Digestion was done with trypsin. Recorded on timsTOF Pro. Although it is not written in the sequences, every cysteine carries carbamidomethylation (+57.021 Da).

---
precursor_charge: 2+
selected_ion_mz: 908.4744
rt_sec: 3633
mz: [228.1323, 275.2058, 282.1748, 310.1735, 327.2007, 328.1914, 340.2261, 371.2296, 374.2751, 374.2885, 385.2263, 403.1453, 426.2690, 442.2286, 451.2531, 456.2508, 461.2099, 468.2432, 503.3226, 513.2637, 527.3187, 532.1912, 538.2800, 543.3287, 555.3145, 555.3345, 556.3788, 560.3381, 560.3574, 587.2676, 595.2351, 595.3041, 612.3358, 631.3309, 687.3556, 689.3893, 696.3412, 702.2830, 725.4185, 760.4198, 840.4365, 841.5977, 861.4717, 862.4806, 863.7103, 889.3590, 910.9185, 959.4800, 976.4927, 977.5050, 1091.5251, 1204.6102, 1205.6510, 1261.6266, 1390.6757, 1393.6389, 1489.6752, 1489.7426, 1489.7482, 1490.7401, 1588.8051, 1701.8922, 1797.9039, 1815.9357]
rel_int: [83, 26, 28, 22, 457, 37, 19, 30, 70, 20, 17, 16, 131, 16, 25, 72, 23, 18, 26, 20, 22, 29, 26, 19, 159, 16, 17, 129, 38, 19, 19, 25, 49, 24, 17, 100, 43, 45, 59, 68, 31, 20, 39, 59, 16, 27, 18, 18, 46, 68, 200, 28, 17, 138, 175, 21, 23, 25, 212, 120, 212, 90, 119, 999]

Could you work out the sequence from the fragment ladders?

The precursor ion at m/z 908.4744 carries charge 2+, so its neutral mass is 1814.934 Da.

From the C-terminus, the y series, with water plus one proton (19.018) as its origin:
y2 275.2058: +256.1880 = tentatively K + K
y3 374.2751: +99.0693 = V
y4 503.3226: +129.0475 = E
y5 560.3381: +57.0155 = G
y6 689.3893: +129.0512 = E
y7 760.4198: +71.0305 = A
y8 861.4717: +101.0519 = T
y9 976.4927: +115.0210 = D
y10 1091.5251: +115.0324 = D
y11 1204.6102: +113.0851 = L/I
y12 1261.6266: +57.0164 = G
y13 1390.6757: +129.0491 = E
y14 1489.7426: +99.0669 = V
y15 1588.8051: +99.0625 = V
y16 1701.8922: +113.0871 = L/I
Final y -> MH+: 114.05 = N

The b series is read from the N-terminus and starts from a proton (1.007):
b2 228.1323: +227.1250 = perhaps A + R, or L/I + N, or Q + V (order unknown)
b3 327.2007: +99.0684 = V
b4 426.2690: +99.0683 = V
b5 555.3145: +129.0455 = E
b6 612.3358: +57.0213 = G
b7 725.4185: +113.0827 = L/I
b8 840.4365: +115.0180 = D

The steps fix NLVVEGLDDTAEGEV(256.1880 Da), where a mass stands for residues that they leave open. L is written for L/I.

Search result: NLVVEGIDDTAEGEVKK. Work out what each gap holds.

The gap of 256.1880 is KK, calculated 256.190.
Calculated mass 1814.926 Da; observed 1814.934 Da.

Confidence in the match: 0.99
Fragment ions: b2 at 228.1323, y2 at 275.2058, b3-NH3 at 310.1735, b3 at 327.2007, y3 at 374.2751, int. DDTA at 403.1453, b4 at 426.2690, y4 at 503.3226, a5 at 527.3187, b5-NH3 at 538.2800, b5 at 555.3145, y5 at 560.3381, b6-NH3 at 595.3041, b6 at 612.3358, y6 at 689.3893, b7 at 725.4185, y7 at 760.4198, b8 at 840.4365, y8 at 861.4717, y9-NH3 at 959.4800, y9 at 976.4927, y10 at 1091.5251, y11 at 1204.6102, y12 at 1261.6266, y13 at 1390.6757, y14 at 1489.7426, y15 at 1588.8051, y16 at 1701.8922, parent at 1815.9357